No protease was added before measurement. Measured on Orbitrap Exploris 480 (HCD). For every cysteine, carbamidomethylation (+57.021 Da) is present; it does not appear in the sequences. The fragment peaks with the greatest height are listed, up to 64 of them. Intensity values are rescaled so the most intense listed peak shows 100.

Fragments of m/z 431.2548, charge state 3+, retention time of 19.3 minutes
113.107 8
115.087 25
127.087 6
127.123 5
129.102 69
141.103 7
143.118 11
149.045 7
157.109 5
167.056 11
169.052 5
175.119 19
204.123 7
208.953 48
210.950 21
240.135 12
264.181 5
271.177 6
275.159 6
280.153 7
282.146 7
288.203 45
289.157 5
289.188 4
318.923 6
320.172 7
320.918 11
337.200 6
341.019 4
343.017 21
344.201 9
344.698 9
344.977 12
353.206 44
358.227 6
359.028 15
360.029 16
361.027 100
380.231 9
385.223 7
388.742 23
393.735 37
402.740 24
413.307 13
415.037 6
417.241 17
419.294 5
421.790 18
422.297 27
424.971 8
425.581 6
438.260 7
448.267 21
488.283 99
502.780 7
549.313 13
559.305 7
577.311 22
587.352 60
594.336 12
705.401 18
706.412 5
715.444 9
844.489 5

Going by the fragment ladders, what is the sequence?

With a charge of 3+, the precursor at m/z 431.2548 amounts to 1290.743 Da as a neutral molecule.

y ladder from the C-terminus, baseline water + proton = 19.018:
y1 175.119: +156.101 = R
y2 288.203: +113.084 = L/I
y3 417.241: +129.038 = E
y4 488.283: +71.042 = A
y5 587.352: +99.069 = V
y6 715.444: +128.092 = K
y7 844.489: +129.045 = E
From the final y ion to the whole peptide (MH+): 447.26 = residues not identified by this step

b series | from N-terminus | start H+ (1.007):
b2 320.172: +319.165 = a gap that may be R + Y (this step gives no order)
b3 448.267: +128.095 = K
b4 577.311: +129.044 = E
b5 705.401: +128.090 = K

Result: <gap 319.165>KEKVAELR, incomplete where a mass is shown. Mass does not tell L from I, so L stands for either.

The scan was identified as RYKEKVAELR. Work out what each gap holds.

RY weighs 319.164, for the gap of 319.165.
Whole peptide: calculated 1290.741 Da, measured 1290.743.

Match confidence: 99%
Annotated peaks:
m/z 488.283: y4
m/z 587.352: y5
m/z 288.203: y2
m/z 353.206: b5^2
m/z 393.735: b6-H2O^2
m/z 402.740: b6^2
m/z 577.311: b4
m/z 448.267: b3
m/z 175.119: y1
m/z 705.401: b5
m/z 417.241: y3
m/z 549.313: a4
m/z 715.444: y6
m/z 344.201: b5-H2O^2
m/z 320.172: b2
m/z 280.153: b4-H2O^2
m/z 502.780: b8^2
m/z 438.260: b7^2
m/z 559.305: b4-H2O
m/z 425.581: parent-NH3^3
m/z 271.177: y2-NH3
m/z 358.227: y6^2
m/z 157.109: y1-H2O
m/z 289.157: b4^2
m/z 844.489: y7